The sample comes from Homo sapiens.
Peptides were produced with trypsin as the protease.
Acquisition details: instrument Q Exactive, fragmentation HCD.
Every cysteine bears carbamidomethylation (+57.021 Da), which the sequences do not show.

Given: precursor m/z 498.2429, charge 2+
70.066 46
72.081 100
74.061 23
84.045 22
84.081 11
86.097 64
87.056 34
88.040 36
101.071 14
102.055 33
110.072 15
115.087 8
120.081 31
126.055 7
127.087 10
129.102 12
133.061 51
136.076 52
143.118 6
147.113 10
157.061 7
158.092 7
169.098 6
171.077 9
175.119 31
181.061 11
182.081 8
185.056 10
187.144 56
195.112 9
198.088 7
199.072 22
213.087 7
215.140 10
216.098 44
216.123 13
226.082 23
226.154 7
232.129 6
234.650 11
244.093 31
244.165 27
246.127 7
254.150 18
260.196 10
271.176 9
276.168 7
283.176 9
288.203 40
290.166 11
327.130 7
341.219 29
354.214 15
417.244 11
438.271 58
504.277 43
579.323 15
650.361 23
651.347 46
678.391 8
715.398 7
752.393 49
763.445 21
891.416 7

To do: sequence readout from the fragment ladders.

Precursor at m/z 498.2429 and 2+, hence neutral mass 994.471 Da.

Start at 19.018 (water plus a proton) and follow the y series from the C-terminus:
y1 175.119: +156.101 = R
y2 288.203: +113.084 = L/I
y3 417.244: +129.041 = E
y4 504.277: +87.033 = S
y5 651.347: +147.070 = F
y6 752.393: +101.046 = T
Going from the last y ion to the whole peptide (MH+): 243.09 = a gap that may be D + Q, or E + N, or G + W (this step gives no order)

The steps fix [243.09 Da]TFSELR, where a mass stands for residues that they leave open. L stands for leucine or isoleucine, which have the same mass.

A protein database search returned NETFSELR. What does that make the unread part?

- NE: calculated 243.086, observed 243.09
The peptide's calculated mass is 994.472 Da.

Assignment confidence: 99%
What each peak is: 86.097 = imm L/I; 752.393 = y6; 651.347 = y5; 216.098 = a2; 504.277 = y4; 288.203 = y2; 87.056 = a1; 102.055 = imm E; 175.119 = y1; 244.093 = b2; 120.081 = imm F; 226.082 = b2-H2O; 74.061 = imm T; 84.045 = imm E-H2O; 417.244 = y3; 271.176 = y2-NH3; 327.130 = b3-H2O; 158.092 = y1-NH3